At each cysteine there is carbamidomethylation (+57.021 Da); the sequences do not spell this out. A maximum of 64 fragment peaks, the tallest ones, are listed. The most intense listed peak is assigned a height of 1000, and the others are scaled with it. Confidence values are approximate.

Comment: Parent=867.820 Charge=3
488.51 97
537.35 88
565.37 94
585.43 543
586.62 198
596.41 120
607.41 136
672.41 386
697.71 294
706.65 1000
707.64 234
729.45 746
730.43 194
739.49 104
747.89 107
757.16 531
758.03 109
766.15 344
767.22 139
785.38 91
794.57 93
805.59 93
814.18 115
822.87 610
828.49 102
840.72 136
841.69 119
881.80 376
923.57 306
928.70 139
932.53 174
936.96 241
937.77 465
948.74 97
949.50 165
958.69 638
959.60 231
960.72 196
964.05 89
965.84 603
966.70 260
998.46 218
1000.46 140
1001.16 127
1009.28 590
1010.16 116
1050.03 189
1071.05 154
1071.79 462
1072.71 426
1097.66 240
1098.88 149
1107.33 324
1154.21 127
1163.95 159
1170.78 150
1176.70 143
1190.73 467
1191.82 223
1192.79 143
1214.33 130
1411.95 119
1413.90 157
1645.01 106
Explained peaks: y4 (488.51) | y5 +P (585.43) | y6 +S (672.41) | y7 +G (729.45) | y9 +TQ (958.69) | y10 +I (1071.79) | y11 +V (1170.78) | y14 +PGS (1411.95) | y14^2+ (706.65) | b11 (1190.73) | b15^2+ (766.15) | b16^2+ +I (822.87) | b18^2+ +TQ (936.96) | b19^2+ +G (965.84) | b20^2+ +S (1009.28) | b22^2+ +PV (1107.33) | b24^2+ +TL (1214.33) | b15-H2O^2+ (757.16) | y5 M+1 (586.62) | y7 M+1 (730.43) | y9 M+1 (959.60) | b11 M+1 (1191.82)
Plausible peptides:
1) GPLPKPTLWAEPGSVITQGSPVTLR (confidence 90%)
Explained intensity: 56%
Backbone bonds with an ion: 10 of 24
Source protein: Leukocyte immunoglobulin-like receptor subfamily A member 3 (LILRA3, Q8N6C8)
Residues: 24-48
Species: Homo sapiens
Observed mass: 2600.438 Da
Termini: one end was not made by the enzyme
Order not fixed by the main ion series: G1-E11, P12-S14, T17-Q18, T23-L24

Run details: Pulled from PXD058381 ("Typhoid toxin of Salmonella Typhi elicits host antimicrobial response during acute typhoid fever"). Organism of origin: Homo sapiens. Recorded for this sample: material: blood plasma, immunodepleted of 14 abundant proteins. Cleavage enzyme: trypsin. Mass spectrometer LTQ Orbitrap Elite, fragmentation CID. Fragments were measured at unit resolution, so match them within 0.5 m/z.